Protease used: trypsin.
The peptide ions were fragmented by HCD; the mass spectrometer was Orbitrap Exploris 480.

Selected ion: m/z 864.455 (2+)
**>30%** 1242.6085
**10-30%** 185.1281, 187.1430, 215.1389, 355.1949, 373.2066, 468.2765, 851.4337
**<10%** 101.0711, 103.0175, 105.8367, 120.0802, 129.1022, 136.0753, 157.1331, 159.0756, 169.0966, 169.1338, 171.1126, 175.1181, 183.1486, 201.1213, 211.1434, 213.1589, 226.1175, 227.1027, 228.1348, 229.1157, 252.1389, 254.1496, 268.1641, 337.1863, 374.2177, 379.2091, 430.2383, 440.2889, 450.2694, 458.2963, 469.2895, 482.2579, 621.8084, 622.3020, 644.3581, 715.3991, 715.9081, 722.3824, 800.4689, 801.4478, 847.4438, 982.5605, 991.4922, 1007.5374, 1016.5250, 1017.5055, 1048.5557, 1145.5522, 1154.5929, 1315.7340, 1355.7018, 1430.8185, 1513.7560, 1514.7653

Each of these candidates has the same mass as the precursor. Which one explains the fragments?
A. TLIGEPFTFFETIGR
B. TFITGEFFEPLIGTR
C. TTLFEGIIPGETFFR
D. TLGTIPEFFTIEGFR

D = TLGTIPEFFTIEGFR.

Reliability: firm, 99%
Fragment assignments:
ion	m/z
y(1)	175.1181
y(3)	379.2091
y(6)	722.3824
y(8)	1016.5250
y(9)	1145.5522
y(10)	1242.6085
y(10)^2	621.8084
y(11)	1355.7018
y(13)	1513.7560
b(2)	215.1389
b(4)	373.2066
y(7)-18	851.4337
b(3)-18	254.1496
b(4)-18	355.1949
b(5)-18	468.2765
a(2)	187.1430
internal-GT	159.0756
internal-LG	171.1126
internal-IP-28	183.1486
internal-IP	211.1434
internal-PE	227.1027
imm. F	120.0802
y(13) isotope	1514.7653